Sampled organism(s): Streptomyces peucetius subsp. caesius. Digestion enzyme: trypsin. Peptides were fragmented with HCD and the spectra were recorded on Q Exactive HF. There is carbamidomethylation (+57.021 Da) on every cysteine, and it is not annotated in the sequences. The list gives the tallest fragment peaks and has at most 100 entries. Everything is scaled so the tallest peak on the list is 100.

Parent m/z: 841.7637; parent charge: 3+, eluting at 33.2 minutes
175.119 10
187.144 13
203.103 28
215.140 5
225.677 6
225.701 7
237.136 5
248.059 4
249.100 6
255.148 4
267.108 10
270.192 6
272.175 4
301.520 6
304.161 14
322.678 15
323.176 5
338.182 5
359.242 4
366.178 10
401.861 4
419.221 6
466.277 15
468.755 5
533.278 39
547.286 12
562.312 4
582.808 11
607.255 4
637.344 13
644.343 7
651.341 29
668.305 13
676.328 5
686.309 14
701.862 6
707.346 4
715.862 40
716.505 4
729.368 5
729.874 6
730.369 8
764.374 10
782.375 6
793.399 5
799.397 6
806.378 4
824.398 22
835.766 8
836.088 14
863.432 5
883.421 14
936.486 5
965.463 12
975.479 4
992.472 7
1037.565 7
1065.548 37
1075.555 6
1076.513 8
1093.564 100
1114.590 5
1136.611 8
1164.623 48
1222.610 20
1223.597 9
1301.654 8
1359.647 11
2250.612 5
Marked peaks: [(466.277, "y3"), (883.421, "y7"), (1093.564, "y9"), (547.286, "y9^2+"), (1222.610, "y10"), (1359.647, "y11"), (729.874, "y12^2+"), (270.192, "b2"), (419.221, "b7^2+"), (936.486, "b8"), (468.755, "b8^2+"), (1065.548, "b9"), (533.278, "b9^2+"), (1164.623, "b10"), (582.808, "b10^2+"), (1301.654, "b11"), (651.341, "b11^2+"), (715.862, "b12^2+"), (764.374, "b13^2+"), (1075.555, "y9-H2O"), (175.119, "b3-H2O^2+"), (707.346, "b12-NH3^2+"), (835.766, "prec-H2O^3+"), (836.088, "prec-NH3^3+"), (237.136, "int. VH"), (249.100, "int. HE-H2O"), (267.108, "int. HE"), (366.178, "int. EVH")]
Top hit: RLPHGEFVEVHEPLSQSDRYK
Estimated probability: 99%
Formula: C112H171N33O34 | Calculated monoisotopic mass: 2522.2666 Da | Error: +1.0 ppm | Matched intensity: 61% | Backbone bonds with an ion: 10 of 20 | Neutral mass: 2522.269 Da